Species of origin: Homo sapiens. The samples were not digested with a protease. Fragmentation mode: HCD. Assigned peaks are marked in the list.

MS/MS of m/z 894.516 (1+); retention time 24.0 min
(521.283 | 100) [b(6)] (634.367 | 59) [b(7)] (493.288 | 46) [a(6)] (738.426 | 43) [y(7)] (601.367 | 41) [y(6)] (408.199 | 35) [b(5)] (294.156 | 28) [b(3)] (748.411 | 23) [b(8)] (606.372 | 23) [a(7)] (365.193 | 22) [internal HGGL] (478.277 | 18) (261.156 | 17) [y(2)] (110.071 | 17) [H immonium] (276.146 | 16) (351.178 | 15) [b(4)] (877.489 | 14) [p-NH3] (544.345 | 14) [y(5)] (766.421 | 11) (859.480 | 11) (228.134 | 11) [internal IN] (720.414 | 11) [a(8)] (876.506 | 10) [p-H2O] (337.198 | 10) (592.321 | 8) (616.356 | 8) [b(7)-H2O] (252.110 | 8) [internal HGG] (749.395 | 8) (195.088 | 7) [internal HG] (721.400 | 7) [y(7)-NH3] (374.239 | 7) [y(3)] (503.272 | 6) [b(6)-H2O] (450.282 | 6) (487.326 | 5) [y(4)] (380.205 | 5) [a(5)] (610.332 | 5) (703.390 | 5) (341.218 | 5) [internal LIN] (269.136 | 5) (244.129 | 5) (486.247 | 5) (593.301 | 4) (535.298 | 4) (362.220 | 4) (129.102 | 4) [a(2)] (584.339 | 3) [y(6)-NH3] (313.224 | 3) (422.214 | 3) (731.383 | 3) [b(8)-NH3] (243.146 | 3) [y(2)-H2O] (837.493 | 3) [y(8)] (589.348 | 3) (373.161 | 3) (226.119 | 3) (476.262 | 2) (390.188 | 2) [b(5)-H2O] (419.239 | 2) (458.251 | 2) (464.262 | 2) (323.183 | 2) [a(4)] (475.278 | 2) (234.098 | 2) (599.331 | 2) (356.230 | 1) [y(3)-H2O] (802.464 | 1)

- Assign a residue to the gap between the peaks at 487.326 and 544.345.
  A difference of 57.019 is observed; it matches glycine (G), residue mass 57.021.

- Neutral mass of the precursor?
  M = (m/z − 1.00728) × 1 = 893.509 Da.

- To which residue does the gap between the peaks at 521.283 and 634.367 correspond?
  The interval measures 113.084 and matches leucine or isoleucine (L/I), residue mass 113.084.

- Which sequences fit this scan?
  GVHGGLINK
Confidence: 0.90
Other contenders: GVHGGILNK 0.05